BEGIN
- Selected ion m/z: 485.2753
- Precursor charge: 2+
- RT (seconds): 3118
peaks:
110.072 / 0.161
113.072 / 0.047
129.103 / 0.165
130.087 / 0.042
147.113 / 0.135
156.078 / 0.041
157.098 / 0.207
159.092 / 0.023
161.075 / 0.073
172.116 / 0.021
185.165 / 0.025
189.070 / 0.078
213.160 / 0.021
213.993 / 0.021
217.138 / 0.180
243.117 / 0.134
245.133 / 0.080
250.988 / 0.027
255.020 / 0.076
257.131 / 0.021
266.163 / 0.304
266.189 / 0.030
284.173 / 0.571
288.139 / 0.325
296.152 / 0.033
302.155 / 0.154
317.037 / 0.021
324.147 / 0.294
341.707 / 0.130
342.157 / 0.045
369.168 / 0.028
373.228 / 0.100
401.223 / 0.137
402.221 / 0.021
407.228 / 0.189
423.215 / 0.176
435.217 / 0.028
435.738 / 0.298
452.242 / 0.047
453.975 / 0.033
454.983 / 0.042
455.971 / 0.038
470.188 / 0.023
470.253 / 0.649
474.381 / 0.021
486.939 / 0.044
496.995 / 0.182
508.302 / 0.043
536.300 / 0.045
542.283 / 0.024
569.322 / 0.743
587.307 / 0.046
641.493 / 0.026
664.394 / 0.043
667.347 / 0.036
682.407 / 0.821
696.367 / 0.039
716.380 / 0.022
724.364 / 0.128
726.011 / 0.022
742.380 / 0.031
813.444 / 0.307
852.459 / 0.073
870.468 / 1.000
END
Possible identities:
1. VGMLVWHK (0.99)
Modifications: none
Molecular formula: C46H72N12O9S
Error: +9.7 ppm
Share of listed intensity explained: 84%
Bond coverage: 7 of 7
Protein: PWWP domain-containing DNA repair factor 3A (PWWP3A, Q2TAK8)
Protein's organism: Homo sapiens
Stretches of unproven order: none
Peak annotations: {"110.072": "H immonium", "129.103": "a2", "130.087": "y1-17", "147.113": "y1", "157.098": "b2", "159.092": "W immonium", "161.075": "int GM-28", "185.165": "int LV-28", "189.070": "int GM", "213.160": "int LV", "217.138": "int ML-28", "245.133": "int ML", "266.163": "y2-18", "284.173": "y2", "288.139": "b3", "296.152": "int WH-28", "302.155": "int GML", "324.147": "int WH", "341.707": "y5(2+)", "373.228": "a4", "401.223": "b4", "407.228": "y6(2+)", "423.215": "int VWH", "435.738": "y7(2+)", "452.242": "y3-18", "470.253": "y3", "536.300": "int LVWH", "569.322": "y4", "682.407": "y5", "813.444": "y6", "870.468": "y7"}

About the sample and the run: Sample source (organism): Homo sapiens. Fragmentation method: HCD.